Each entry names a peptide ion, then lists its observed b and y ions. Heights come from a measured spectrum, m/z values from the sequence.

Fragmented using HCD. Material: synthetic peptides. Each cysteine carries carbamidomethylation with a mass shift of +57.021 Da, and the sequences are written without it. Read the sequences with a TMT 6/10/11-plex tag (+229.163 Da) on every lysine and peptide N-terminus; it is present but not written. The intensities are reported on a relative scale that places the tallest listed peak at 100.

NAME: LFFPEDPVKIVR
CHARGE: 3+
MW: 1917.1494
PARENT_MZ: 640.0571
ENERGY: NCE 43
| ProductMz | abundance | Annotation |
| ----- | ----- | ----- |
| 175.119 | 27 | y1 |
| 274.187 | 3 | y2 |
| 343.254 | 34 | b1 |
| 372.768 | 1 | y4^2 |
| 387.271 | 3 | y3 |
| 422.303 | 1 | y5^2 |
| 470.829 | 100 | y6^2 |
| 490.323 | 35 | b2 |
| 528.342 | 2 | y7^2 |
| 637.391 | 23 | b3 |
| 641.390 | 6 | y9^2 |
| 714.924 | 2 | y10^2 |
| 744.529 | 2 | y4 |
| 863.486 | 2 | b5 |
| 940.651 | 9 | y6 |
| 978.513 | 10 | b6 |
| 1281.773 | 4 | y9 |
END

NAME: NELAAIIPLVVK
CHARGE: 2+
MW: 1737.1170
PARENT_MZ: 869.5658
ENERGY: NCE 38
| ProductMz | abundance | Annotation |
| ----- | ----- | ----- |
| 344.213 | 18 | b1 |
| 376.276 | 60 | y1 |
| 473.256 | 65 | b2 |
| 475.344 | 42 | y2 |
| 574.413 | 21 | y3 |
| 586.340 | 46 | b3 |
| 657.377 | 54 | b4 |
| 687.497 | 6 | y4 |
| 728.414 | 100 | b5 |
| 784.549 | 94 | y5 |
| 841.498 | 85 | b6 |
| 897.633 | 21 | y6 |
| 954.582 | 56 | b7 |
| 1010.718 | 13 | y7 |
| 1081.755 | 9 | y8 |
| 1152.792 | 11 | y9 |
END

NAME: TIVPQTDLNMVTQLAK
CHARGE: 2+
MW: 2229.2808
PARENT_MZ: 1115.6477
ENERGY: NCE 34
| ProductMz | abundance | Annotation |
| ----- | ----- | ----- |
| 331.218 | 42 | b1 |
| 376.276 | 38 | y1 |
| 444.302 | 93 | b2 |
| 447.313 | 20 | y2 |
| 543.370 | 100 | b3 |
| 560.397 | 14 | y3 |
| 640.423 | 1 | b4 |
| 688.456 | 11 | y4 |
| 768.482 | 6 | b5 |
| 789.503 | 26 | y5 |
| 844.466 | 4 | y13^2 |
| 869.529 | 3 | b6 |
| 888.572 | 10 | y6 |
| 984.556 | 11 | b7 |
| 1019.612 | 7 | y7 |
| 1097.640 | 4 | b8 |
| 1133.655 | 8 | y8 |
| 1211.683 | 6 | b9 |
| 1246.739 | 10 | y9 |
| 1342.724 | 4 | b10 |
| 1361.766 | 4 | y10 |
| 1441.792 | 4 | b11 |
| 1462.814 | 5 | y11 |
| 1542.840 | 1 | b12 |
| 1590.872 | 1 | y12 |
| 1670.898 | 7 | b13 |
| 1687.925 | 30 | y13 |
| 1783.983 | 1 | b14 |
| 1786.993 | 3 | y14 |
END

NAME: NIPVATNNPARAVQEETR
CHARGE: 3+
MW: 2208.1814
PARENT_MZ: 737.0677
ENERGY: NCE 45
| ProductMz | abundance | Annotation |
| ----- | ----- | ----- |
| 175.119 | 38 | y1 |
| 276.167 | 46 | y2 |
| 344.213 | 100 | b1 |
| 405.209 | 8 | y3 |
| 457.297 | 59 | b2 |
| 534.252 | 4 | y4 |
| 554.350 | 4 | b3 |
| 578.807 | 3 | y10^2 |
| 635.829 | 1 | y11^2 |
| 653.418 | 18 | b4 |
| 662.310 | 6 | y5 |
| 692.850 | 1 | y12^2 |
| 724.456 | 10 | b5 |
| 724.912 | 1 | b12^2 |
| 743.374 | 2 | y13^2 |
| 761.379 | 7 | y6 |
| 778.892 | 2 | y14^2 |
| 825.503 | 3 | b6 |
| 828.427 | 1 | y15^2 |
| 832.416 | 14 | y7 |
| 838.476 | 2 | b14^2 |
| 876.953 | 6 | y16^2 |
| 933.495 | 2 | y17^2 |
| 939.546 | 3 | b7 |
| 1053.589 | 4 | b8 |
END

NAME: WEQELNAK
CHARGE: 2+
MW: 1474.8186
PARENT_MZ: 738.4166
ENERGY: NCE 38
| ProductMz | abundance | Annotation |
| ----- | ----- | ----- |
| 376.276 | 100 | y1 |
| 416.250 | 43 | b1 |
| 447.313 | 40 | y2 |
| 545.292 | 60 | b2 |
| 561.356 | 49 | y3 |
| 673.351 | 37 | b3 |
| 674.440 | 38 | y4 |
| 802.393 | 56 | b4 |
| 803.482 | 14 | y5 |
| 915.477 | 32 | b5 |
| 931.541 | 27 | y6 |
| 1029.520 | 32 | b6 |
| 1060.584 | 25 | y7 |
| 1100.557 | 15 | b7 |
END

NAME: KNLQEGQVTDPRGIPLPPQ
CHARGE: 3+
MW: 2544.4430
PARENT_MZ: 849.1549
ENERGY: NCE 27
| ProductMz | abundance | Annotation |
| ----- | ----- | ----- |
| 244.129 | 14 | y2 |
| 341.182 | 82 | y3 |
| 471.810 | 5 | b4^2 |
| 536.332 | 9 | b5^2 |
| 628.872 | 14 | b7^2 |
| 678.406 | 14 | b8^2 |
| 786.443 | 100 | b10^2 |
| 974.578 | 41 | y9 |
| 998.073 | 9 | b14^2 |
| 1103.141 | 50 | b16^2 |
END